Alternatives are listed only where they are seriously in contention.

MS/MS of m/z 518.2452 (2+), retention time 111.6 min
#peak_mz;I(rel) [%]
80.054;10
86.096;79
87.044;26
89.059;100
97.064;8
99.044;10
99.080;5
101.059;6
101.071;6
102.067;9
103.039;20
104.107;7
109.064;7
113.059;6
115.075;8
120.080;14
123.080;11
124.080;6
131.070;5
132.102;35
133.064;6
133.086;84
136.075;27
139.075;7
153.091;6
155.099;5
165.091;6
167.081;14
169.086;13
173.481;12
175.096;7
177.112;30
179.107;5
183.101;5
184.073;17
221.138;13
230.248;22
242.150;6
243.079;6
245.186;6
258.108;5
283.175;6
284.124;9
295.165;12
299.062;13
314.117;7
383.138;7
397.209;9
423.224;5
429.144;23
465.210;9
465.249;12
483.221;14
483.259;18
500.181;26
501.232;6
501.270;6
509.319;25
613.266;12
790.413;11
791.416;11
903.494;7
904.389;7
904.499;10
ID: (pyro)-QMADALQYL
Conf.: 0.99
PTMs: cyclisation to pyroglutamate on the N-terminus | Molecular formula: C46H70N10O15S | Monoisotopic mass: 1034.4743 Da | Explained intensity: 26% | Cleavages seen: 7 of 8 | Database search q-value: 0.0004
Labelled peaks: 86.096 -> immonium L/I | 132.102 -> y1+ | 136.075 -> immonium Y | 500.181 -> b5+ | 429.144 -> b4+ | 613.266 -> b6+ | 295.165 -> y2+ | 904.389 -> b8+ | 314.117 -> b3+ | 243.079 -> b2+ | 101.071 -> immonium Q | 258.108 -> internal ADA | 423.224 -> y3+

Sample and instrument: The sample originates from Homo sapiens. Experimental condition: run type: fraction series; strain: SK-N-MC expressing HLA-A*02:01; material: cells; health: Ewing sarcoma; treatment: interferon gamma; dose: 100 IU/mL; time: 24 h; extract: HLA class I peptides (bb7.2 immunoprecipitation); fraction: 7. The experiment did not involve protease digestion of the sample. The instrument in this experiment was Orbitrap Fusion; ions were fragmented by HCD.